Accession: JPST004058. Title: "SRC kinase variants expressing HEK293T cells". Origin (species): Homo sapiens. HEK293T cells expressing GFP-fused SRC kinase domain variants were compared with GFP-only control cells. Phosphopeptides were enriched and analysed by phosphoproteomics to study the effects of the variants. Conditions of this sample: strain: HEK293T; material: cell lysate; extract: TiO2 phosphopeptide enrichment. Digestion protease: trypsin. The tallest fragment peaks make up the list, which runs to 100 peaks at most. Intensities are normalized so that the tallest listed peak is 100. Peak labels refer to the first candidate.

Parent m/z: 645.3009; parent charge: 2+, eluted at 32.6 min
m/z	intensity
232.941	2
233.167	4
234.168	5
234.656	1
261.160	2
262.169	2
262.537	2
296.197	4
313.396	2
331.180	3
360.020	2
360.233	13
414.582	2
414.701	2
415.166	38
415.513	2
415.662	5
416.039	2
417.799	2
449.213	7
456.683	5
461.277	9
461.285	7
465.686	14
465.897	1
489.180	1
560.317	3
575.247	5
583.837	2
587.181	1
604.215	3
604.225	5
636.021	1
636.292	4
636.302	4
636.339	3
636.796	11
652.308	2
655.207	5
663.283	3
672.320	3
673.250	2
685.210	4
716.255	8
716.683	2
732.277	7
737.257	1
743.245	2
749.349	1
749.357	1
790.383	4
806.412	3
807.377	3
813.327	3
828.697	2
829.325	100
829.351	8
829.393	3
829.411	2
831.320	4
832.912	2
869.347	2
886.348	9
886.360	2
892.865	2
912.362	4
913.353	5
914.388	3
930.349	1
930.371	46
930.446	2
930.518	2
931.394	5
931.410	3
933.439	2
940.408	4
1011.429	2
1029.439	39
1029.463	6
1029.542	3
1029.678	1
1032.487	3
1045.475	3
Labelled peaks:
y3 +Y[Phospho]AR	489.180
y4 +D	604.215
y5 +Q	732.277
y6 +P	829.325
y6 2+	415.166
y7 +T	930.371
y7 2+	465.686
y8 +V	1029.439
b2 +FL	261.160
b3 +V	360.233
b4 +T	461.277
y4-NH3	587.181
y7-H2O	912.362
y7-NH3	913.353
y7-H2O 2+	456.683
y8-H2O	1011.429
a2	233.167
prec-H2O 2+	636.292
Potential peptides: {"FLVTPQDY[Phospho]AR": "99%"}
Modifications: phosphorylation on Y8
Intensity explained: 59%
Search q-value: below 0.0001
Source protein: Centrosomal AT-AC splicing factor (CENATAC, Q86UT8)
Taxon: Homo sapiens
Residues whose order the peaks leave open: F1-L2, Y8-R10